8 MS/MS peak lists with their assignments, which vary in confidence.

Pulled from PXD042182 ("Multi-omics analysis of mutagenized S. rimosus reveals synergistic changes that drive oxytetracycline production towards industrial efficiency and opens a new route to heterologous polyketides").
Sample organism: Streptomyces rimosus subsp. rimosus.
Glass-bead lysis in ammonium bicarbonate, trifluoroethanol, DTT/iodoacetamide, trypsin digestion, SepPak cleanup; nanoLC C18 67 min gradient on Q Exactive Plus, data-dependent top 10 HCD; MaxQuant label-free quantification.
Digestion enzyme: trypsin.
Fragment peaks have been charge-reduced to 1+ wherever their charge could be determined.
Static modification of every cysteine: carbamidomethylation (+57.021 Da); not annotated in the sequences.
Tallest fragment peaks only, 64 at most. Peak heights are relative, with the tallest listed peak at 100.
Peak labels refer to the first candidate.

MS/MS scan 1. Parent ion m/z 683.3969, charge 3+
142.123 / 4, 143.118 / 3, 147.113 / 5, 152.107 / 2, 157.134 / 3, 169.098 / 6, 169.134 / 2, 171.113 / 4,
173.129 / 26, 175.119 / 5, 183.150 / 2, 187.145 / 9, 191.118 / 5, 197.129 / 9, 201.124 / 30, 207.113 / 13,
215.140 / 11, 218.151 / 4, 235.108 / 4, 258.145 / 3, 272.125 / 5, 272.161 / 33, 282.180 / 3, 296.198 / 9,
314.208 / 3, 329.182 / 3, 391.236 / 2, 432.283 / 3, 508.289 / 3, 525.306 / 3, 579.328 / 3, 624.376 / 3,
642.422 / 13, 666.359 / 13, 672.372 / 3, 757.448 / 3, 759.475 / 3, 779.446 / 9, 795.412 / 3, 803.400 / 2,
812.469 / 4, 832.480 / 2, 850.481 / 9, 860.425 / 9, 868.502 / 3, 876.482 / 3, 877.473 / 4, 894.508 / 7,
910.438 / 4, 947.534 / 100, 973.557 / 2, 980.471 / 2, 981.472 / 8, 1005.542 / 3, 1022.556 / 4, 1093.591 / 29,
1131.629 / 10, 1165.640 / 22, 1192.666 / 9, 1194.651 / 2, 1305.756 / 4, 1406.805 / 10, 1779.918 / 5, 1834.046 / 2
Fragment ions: 147.113 -> y1 | 187.145 -> a2 | 197.129 -> b2-H2O | 201.124 -> y2-NH3 | 215.140 -> b2 | 218.151 -> y2 | 258.145 -> internal-TGV | 272.161 -> internal-TVA | 296.198 -> b3-H2O | 314.208 -> b3 | 329.182 -> internal-VATG | 432.283 -> y4 | 525.306 -> b6-H2O | 624.376 -> b7-H2O | 642.422 -> y6 | 757.448 -> y7 | 832.480 -> y16(2+) | 850.481 -> b17-H2O(2+) | 877.473 -> y8-NH3 | 894.508 -> y8 | 1005.542 -> y9-NH3 | 1192.666 -> y11 | 1305.756 -> y12 | 1406.805 -> y13 | 1834.046 -> y18
Best candidate: LTVATGVTLVAQHDPITLAK [almost certain, 99%]
Molecular formula: C92H158N24O28
Calculated monoisotopic mass: 2047.1677 Da
Bond coverage: 12 of 19
From protein: Phthiodiolone/phenolphthiodiolone dimycocerosates ketoreductase (SRIMR7_23060, A0ABY3Z4L7)
Neutral mass: 2047.169 Da

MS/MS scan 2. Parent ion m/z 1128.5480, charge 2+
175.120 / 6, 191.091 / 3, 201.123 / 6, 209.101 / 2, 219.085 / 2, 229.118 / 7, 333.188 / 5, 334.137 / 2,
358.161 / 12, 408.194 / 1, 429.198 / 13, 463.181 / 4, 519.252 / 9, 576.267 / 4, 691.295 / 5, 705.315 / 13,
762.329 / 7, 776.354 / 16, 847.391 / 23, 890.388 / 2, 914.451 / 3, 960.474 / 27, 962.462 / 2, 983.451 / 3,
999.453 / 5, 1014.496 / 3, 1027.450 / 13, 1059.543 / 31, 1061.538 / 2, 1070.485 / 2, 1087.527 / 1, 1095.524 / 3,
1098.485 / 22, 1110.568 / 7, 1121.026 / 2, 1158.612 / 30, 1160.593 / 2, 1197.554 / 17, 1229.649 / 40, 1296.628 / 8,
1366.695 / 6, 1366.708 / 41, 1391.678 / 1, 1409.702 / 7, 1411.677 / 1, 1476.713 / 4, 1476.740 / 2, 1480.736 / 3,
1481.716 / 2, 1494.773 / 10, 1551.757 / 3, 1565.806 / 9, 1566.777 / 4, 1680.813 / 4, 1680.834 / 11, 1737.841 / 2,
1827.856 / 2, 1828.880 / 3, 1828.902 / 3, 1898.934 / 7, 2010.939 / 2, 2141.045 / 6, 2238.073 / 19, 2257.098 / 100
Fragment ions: 175.120 -> y1 | 201.123 -> a2 | 209.101 -> internal-HA | 229.118 -> b2 | 333.188 -> y3 | 358.161 -> b3 | 429.198 -> b4 | 463.181 -> internal-EAFD | 519.252 -> y5 | 576.267 -> b5 | 691.295 -> b6 | 705.315 -> y7 | 762.329 -> b7 | 776.354 -> y8 | 847.391 -> y9 | 890.388 -> b8 | 914.451 -> y18(2+) | 960.474 -> y10 | 962.462 -> b19(2+) | 999.453 -> a9 | 1014.496 -> y20(2+) | 1027.450 -> b9 | 1059.543 -> y11 | 1070.485 -> a10 | 1098.485 -> b10 | 1158.612 -> y12 | 1197.554 -> b11 | 1229.649 -> y13 | 1296.628 -> b12 | 1366.708 -> y14 | 1409.702 -> b13 | 1476.740 -> y15-H2O | 1480.736 -> b14 | 1494.773 -> y15 | 1565.806 -> y16 | 1680.834 -> y17 | 1737.841 -> b17 | 1898.934 -> y19 | 2010.939 -> y20-NH3 | 2141.045 -> y21
Best candidate: DIEAFDAQHAVVLAAGEGEASR [almost certain, 99%]
Molecular formula: C96H150N28O35
Calculated monoisotopic mass: 2255.0818 Da
Bond coverage: 18 of 21
From protein: Ycf48-like protein (hcf136, A0ABY3YVF3)
Neutral mass: 2255.081 Da

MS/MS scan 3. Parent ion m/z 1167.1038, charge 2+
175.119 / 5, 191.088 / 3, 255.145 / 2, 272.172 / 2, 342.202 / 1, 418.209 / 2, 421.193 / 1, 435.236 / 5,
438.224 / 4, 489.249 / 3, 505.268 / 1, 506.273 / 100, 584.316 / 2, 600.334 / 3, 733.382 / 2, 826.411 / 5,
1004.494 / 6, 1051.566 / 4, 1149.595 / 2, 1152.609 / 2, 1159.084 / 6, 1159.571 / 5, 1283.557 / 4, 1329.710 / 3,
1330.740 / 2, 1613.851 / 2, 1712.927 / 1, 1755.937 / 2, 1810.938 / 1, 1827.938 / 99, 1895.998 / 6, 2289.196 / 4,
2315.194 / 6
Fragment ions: 175.119 -> y1 | 421.193 -> b4-NH3 | 438.224 -> b4 | 489.249 -> y4-NH3 | 506.273 -> y4 | 1004.494 -> b10 | 1329.710 -> y12 | 1613.851 -> b16 | 1712.927 -> b17 | 1810.938 -> b18-NH3 | 1827.938 -> b18 | 1895.998 -> y18
Best candidate: SHGRPVSPGEPANLTLVDPAYR [highly likely, 90%]
Molecular formula: C102H161N31O32
Calculated monoisotopic mass: 2332.1924 Da
Bond coverage: 6 of 21
From protein: Dihydroorotase (pyrC, A0ABY3ZA97)
Neutral mass: 2332.193 Da

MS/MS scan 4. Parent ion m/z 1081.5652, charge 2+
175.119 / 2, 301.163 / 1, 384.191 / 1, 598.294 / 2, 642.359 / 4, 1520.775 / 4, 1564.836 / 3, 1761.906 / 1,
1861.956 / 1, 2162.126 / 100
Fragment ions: 175.119 -> y1 | 301.163 -> b3 | 384.191 -> y3-NH3 | 598.294 -> b6 | 642.359 -> y6 | 1520.775 -> b15 | 1564.836 -> y15 | 1761.906 -> b18 | 1861.956 -> y18 | 2162.126 -> prec
Best candidate: SGRPAEPGIEQVALDAAVPER [highly likely, 90%]
Molecular formula: C92H152N28O32
Calculated monoisotopic mass: 2161.1127 Da
Bond coverage: 5 of 20
From protein: NAD dependent epimerase/dehydratase family protein (SRIMR7_33150, A0ABY3ZB50)
Neutral mass: 2161.116 Da

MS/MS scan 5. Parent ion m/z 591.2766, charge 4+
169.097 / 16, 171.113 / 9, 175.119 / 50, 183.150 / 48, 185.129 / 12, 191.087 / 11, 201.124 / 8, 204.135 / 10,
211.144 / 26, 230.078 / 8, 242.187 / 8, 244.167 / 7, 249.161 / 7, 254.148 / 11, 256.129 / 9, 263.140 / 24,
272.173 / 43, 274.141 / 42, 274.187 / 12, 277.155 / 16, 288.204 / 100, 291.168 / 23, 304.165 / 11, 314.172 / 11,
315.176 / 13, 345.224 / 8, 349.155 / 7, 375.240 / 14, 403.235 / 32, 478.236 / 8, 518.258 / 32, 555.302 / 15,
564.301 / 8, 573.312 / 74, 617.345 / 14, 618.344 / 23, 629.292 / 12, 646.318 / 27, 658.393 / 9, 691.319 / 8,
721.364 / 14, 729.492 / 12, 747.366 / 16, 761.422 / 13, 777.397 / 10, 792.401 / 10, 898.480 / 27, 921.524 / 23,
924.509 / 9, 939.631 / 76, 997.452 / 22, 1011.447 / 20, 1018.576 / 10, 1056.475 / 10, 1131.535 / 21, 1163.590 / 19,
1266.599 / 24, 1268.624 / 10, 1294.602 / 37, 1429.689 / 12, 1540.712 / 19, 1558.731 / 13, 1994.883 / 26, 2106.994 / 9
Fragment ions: 175.119 -> y1 | 256.129 -> b3 | 288.204 -> y2 | 403.235 -> y3 | 518.258 -> y4 | 555.302 -> b5 | 629.292 -> y5-NH3 | 646.318 -> y5 | 747.366 -> y6 | 997.452 -> y16(2+) | 1056.475 -> y8-NH3 | 2106.994 -> y17
Best candidate: ASPLWDDRPHGGYYTQDDIR [highly likely, 90%]
Molecular formula: C104H148N30O34
Calculated monoisotopic mass: 2361.0774 Da
Bond coverage: 9 of 19
From protein: beta-N-acetylhexosaminidase (exo I2, A0ABY3Z5X8)
Neutral mass: 2361.077 Da

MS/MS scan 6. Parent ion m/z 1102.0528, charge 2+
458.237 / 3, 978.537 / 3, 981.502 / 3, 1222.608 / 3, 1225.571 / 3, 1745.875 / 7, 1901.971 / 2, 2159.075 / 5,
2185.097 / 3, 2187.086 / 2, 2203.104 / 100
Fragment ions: 458.237 -> b4 | 978.537 -> y9 | 981.502 -> b9 | 1222.608 -> y11 | 1225.571 -> b11 | 1745.875 -> y16 | 1901.971 -> y17 | 2203.104 -> prec
Best candidate: TAERPPLTDEDIAANLASYR [about even, 60%]
Neutral mass: 2202.091 Da

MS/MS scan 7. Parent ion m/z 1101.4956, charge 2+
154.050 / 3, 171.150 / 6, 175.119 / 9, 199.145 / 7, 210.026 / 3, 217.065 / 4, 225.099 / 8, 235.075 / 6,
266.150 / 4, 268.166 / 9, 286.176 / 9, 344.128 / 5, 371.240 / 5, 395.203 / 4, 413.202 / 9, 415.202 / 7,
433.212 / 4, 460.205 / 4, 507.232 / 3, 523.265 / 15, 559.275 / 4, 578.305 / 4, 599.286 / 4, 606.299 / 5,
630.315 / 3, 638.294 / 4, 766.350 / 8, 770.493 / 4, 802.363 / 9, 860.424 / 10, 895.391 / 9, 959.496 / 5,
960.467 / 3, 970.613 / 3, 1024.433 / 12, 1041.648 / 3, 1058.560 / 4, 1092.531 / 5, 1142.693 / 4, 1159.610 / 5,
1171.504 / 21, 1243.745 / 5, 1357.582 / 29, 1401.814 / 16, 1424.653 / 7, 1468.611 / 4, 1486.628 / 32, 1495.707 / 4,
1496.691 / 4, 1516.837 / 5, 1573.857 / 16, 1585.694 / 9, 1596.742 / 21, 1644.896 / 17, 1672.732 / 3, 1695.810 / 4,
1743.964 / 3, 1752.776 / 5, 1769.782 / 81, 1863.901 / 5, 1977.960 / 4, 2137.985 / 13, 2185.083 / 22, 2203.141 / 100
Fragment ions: 171.150 -> a2 | 175.119 -> y1 | 199.145 -> b2 | 217.065 -> internal-SM[Oxidation]-H2O | 235.075 -> internal-SM[Oxidation] | 268.166 -> b3-H2O | 286.176 -> b3 | 395.203 -> y3 | 413.202 -> internal-PSVE | 415.202 -> b4-H2O | 433.212 -> b4 | 523.265 -> y4 | 599.286 -> b6-H2O | 638.294 -> y5 | 766.350 -> y6 | 895.391 -> y7 | 1024.433 -> y8 | 1171.504 -> y9 | 1357.582 -> y10 | 1468.611 -> y11-H2O | 1486.628 -> y11 | 1585.694 -> y12 | 1672.732 -> y13 | 1769.782 -> y14
Best candidate: VVSM[Oxidation]PSVEWFEEQDQGYR [almost certain, 99%]
Molecular formula: C97H140N24O33S
Calculated monoisotopic mass: 2200.9735 Da
Bond coverage: 15 of 17
From protein: Transketolase (tkt, A0ABY3Z9W4)
Neutral mass: 2200.977 Da

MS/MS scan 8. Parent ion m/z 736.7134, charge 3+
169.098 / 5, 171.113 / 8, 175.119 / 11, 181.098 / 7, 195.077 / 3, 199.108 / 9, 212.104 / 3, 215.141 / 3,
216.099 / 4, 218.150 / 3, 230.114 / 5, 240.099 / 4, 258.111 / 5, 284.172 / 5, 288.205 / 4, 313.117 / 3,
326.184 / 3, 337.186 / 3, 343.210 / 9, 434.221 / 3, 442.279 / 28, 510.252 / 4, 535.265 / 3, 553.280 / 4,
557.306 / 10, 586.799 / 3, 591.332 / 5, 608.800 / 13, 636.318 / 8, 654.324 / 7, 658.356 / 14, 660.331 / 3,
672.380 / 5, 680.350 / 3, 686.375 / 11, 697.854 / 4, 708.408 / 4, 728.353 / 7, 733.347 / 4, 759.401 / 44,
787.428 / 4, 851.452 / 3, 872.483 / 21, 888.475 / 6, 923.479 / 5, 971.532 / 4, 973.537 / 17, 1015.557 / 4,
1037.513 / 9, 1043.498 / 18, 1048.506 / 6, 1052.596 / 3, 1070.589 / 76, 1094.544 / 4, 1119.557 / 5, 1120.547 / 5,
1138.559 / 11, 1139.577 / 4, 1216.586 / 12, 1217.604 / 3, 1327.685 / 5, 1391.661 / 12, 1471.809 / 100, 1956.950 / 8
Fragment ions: 169.098 -> internal-PA | 171.113 -> internal-TP-CO | 175.119 -> y1 | 181.098 -> internal-TP-H2O | 199.108 -> internal-TP | 215.141 -> internal-TI | 216.099 -> internal-NT | 326.184 -> y3-NH3 | 343.210 -> y3 | 434.221 -> b4-H2O | 442.279 -> y4 | 510.252 -> b10-H2O(2+) | 535.265 -> b5-H2O | 553.280 -> b5 | 557.306 -> y5 | 636.318 -> b6-H2O | 654.324 -> b6 | 658.356 -> y6 | 759.401 -> y7 | 872.483 -> y8 | 973.537 -> y9 | 1037.513 -> b10 | 1070.589 -> y10 | 1120.547 -> b11-H2O | 1138.559 -> b11 | 1217.604 -> b12-H2O
Best candidate: ADKHTTPTANTPTITTDVPAR [almost certain, 99%]
Molecular formula: C93H154N28O34
Calculated monoisotopic mass: 2207.1182 Da
Bond coverage: 12 of 20
From protein: Major myo-inositol transporter IolT (iolT1, A0ABY3Z3J1)
Neutral mass: 2207.118 Da